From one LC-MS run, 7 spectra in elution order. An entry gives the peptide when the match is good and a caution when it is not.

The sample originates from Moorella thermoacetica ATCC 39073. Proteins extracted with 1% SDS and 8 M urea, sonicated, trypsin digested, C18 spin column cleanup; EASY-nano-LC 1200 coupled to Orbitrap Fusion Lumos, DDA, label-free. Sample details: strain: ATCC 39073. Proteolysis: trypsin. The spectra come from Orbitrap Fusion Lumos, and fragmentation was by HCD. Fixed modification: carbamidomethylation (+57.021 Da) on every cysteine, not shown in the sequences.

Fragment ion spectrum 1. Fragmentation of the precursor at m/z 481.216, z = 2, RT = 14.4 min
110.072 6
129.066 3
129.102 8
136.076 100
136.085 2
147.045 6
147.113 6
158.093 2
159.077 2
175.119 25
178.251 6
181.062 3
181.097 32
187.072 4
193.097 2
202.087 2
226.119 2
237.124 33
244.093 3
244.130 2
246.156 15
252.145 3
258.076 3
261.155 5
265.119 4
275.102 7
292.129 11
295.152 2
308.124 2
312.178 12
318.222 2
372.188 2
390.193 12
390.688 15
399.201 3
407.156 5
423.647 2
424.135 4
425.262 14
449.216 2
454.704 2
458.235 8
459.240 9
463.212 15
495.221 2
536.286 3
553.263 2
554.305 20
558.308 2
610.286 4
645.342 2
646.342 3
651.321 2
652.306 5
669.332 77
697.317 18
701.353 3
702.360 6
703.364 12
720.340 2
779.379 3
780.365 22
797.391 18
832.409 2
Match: TYSGYENK
Certainty: fairly confident, 95%
Modified residues: none
Formula: C42H60N10O16
Explained intensity: 31%
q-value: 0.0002
Neutral mass: 960.417 Da
Termini: one end was not made by the enzyme
Residues whose order the peaks leave open: T1-Y2, Y5-E6
What each peak is: 129.102 [y1-H2O]; 136.076 [imm Y]; 147.113 [y1]; 237.124 [a2]; 244.130 [y2-NH3]; 261.155 [y2]; 265.119 [b2]; 308.124 [internal-YSG]; 372.188 [y3-H2O]; 407.156 [internal-YEN]; 553.263 [y4]; 610.286 [y5]; 697.317 [y6]

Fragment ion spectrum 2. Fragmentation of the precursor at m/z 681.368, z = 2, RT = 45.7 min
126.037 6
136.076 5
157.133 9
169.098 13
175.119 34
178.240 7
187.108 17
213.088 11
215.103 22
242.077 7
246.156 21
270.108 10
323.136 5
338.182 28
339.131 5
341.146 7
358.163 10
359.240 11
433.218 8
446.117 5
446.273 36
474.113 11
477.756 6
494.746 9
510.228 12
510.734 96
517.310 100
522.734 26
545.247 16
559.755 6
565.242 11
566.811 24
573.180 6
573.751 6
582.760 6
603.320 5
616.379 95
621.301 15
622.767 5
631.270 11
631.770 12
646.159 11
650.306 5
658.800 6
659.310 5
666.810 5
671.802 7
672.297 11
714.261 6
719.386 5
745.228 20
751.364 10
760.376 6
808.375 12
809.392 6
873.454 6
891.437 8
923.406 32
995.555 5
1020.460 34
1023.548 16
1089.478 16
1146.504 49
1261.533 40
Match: LDELLRPGEYR as its M+1 isotope
Certainty: leaning, 80%
Neutral mass: 1360.721 Da (M+1 peak)
What each peak is: 136.076 [imm Y]; 175.119 [y1]; 338.182 [y2]; 358.163 [b3]; 566.811 [y9++]; 621.301 [y5]; 760.376 [y6-NH3]; 873.454 [y7-NH3]; 995.555 [a9]; 1023.548 [b9]

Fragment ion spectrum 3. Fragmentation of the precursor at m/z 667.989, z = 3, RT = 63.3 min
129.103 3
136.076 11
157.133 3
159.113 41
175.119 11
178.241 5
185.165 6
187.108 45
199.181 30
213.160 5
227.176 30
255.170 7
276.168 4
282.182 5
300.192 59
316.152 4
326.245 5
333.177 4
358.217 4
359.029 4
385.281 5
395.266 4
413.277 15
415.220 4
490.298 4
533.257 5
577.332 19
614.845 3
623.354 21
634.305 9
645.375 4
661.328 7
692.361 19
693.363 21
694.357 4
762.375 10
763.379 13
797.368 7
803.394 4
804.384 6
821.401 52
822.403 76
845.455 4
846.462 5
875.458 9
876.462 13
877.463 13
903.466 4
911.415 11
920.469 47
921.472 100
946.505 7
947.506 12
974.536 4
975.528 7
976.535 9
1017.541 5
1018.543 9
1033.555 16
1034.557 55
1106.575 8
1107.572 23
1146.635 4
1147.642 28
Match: IATEIYGADGVNYTAEADK as its M+1 isotope
Certainty: leaning, 80%
Neutral mass: 2000.945 Da (M+1 peak)
What each peak is: 129.103 [y1-H2O]; 136.076 [imm Y]; 157.133 [a2]; 316.152 [y3-NH3]; 333.177 [y3]; 415.220 [b4]; 533.257 [y5]; 634.305 [y6]; 797.368 [y7]; 911.415 [y8]

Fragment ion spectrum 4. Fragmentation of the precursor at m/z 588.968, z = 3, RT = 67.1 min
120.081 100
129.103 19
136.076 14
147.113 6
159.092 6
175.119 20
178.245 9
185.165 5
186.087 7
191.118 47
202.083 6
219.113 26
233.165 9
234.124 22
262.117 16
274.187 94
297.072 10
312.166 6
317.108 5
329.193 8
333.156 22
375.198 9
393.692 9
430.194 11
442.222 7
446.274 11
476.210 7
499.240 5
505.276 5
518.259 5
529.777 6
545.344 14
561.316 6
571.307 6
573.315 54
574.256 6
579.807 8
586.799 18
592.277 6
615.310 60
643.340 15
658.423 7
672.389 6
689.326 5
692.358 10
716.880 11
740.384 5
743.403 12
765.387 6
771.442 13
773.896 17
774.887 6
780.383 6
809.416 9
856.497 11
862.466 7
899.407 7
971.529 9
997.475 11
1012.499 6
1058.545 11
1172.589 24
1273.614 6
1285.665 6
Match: FANFINSDLKPEDVR
Certainty: confident, 99%
Modified residues: none
Formula: C79H121N21O25
Explained intensity: 64%
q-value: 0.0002
Neutral mass: 1763.882 Da
Termini: one end was not made by the enzyme
Residues whose order the peaks leave open: E12-D13
What each peak is: 120.081 [imm F]; 175.119 [y1]; 186.087 [internal-AN]; 191.118 [a2]; 202.083 [internal-NS]; 219.113 [b2]; 234.124 [internal-NF-CO]; 262.117 [internal-NF]; 274.187 [y2]; 317.108 [internal-NSD]; 333.156 [b3]; 430.194 [internal-INSD]; 518.259 [y4]; 529.777 [y9++]; 586.799 [y10++]; 615.310 [y5]; 643.340 [y11++]; 716.880 [y12++]; 743.403 [y6]; 765.387 [y13-NH3++]; 773.896 [y13++]; 809.416 [y14++]; 856.497 [y7]; 971.529 [y8]; 1058.545 [y9]; 1172.589 [y10]; 1285.665 [y11]

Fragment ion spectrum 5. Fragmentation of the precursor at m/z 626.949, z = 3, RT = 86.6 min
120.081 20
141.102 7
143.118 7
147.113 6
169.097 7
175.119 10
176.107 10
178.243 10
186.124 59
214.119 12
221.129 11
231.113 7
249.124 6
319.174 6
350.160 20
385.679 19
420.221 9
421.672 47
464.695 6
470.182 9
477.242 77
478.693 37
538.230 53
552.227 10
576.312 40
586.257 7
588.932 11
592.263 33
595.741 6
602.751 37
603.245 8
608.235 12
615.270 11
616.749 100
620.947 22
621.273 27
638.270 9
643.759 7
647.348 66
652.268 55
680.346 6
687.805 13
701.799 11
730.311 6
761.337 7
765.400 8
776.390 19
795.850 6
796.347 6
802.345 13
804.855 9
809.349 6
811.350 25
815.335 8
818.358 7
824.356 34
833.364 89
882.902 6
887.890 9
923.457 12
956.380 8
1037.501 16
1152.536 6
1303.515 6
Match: NVGSFAIDNFEAVGTSGR plus a calcium ion in place of two protons (+37.947 Da), site not determined
Certainty: fairly confident, 90%
Taxon: Moorella thermoacetica
Neutral mass: 1877.825 Da
What each peak is: 120.081 [imm F]; 175.119 [y1]; 186.124 [a2]; 214.119 [b2]; 319.174 [y3]; 420.221 [y4]; 477.242 [y5]; 576.312 [y6]; 588.932 [y17+++]; 595.741 [y11++]; 620.947 [p-H2O+++]; 621.273 [p-NH3+++]; 647.348 [y7]; 687.805 [y13++]; 761.337 [y14++]; 776.390 [y8]; 795.850 [y15-H2O++]; 796.347 [y15-NH3++]; 804.855 [y15++]; 824.356 [y16-H2O++]; 833.364 [y16++]; 882.902 [y17++]; 923.457 [y9]; 956.380 [b9]; 1037.501 [y10]

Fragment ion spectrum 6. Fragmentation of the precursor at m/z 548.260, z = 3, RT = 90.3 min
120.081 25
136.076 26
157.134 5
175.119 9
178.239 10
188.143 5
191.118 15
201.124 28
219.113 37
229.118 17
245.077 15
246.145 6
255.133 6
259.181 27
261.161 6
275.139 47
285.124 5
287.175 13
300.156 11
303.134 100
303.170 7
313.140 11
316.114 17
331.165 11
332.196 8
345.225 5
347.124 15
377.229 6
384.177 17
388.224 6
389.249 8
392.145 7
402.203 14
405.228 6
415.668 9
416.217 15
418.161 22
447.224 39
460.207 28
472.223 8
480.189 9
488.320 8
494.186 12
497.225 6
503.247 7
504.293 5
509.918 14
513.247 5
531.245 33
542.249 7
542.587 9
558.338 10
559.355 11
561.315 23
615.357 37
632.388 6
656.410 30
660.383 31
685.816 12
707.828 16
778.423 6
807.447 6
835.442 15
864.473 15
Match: DITDEFVEPAVITR and a calcium ion in place of two protons (+37.947 Da), position not fixed by the fragments
Certainty: tentative, 40%
Neutral mass: 1641.758 Da
What each peak is: 120.081 [imm F]; 175.119 [y1]; 201.124 [a2]; 229.118 [b2]; 389.249 [y3]; 472.223 [y12+++]; 488.320 [y4]; 509.918 [y13+++]; 542.249 [p-H2O+++]; 542.587 [p-NH3+++]; 559.355 [y5]; 656.410 [y6]; 707.828 [y12++]

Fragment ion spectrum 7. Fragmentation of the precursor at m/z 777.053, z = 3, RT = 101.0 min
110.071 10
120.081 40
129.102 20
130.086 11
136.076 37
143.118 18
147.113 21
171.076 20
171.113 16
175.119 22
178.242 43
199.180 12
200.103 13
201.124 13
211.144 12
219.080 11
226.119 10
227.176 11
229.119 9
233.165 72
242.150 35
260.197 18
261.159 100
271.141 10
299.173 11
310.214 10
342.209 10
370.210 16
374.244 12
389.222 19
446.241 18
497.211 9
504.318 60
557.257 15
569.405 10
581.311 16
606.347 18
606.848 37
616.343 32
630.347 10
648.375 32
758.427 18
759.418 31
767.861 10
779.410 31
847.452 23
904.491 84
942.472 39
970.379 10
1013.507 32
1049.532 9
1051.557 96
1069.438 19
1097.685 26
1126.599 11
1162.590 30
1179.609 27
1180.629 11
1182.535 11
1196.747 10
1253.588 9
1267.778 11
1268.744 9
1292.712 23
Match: AVEEDGVTASTAALAYYGLAAER as its M+1 isotope
Certainty: fairly confident, 90%
Modified residues: none
Formula: C101H158N26O37
Explained intensity: 19%
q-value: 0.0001
Neutral mass: 2328.137 Da (M+1 peak)
Residues whose order the peaks leave open: A1-V2, E3-A13, G18-L19, A20-E22
What each peak is: 136.076 [imm Y]; 143.118 [a2]; 171.113 [b2]; 175.119 [y1]; 446.241 [y4]; 616.343 [y6]; 779.410 [y7]; 942.472 [y8]; 1013.507 [y9]; 1126.599 [y10]; 1179.609 [y11-H2O]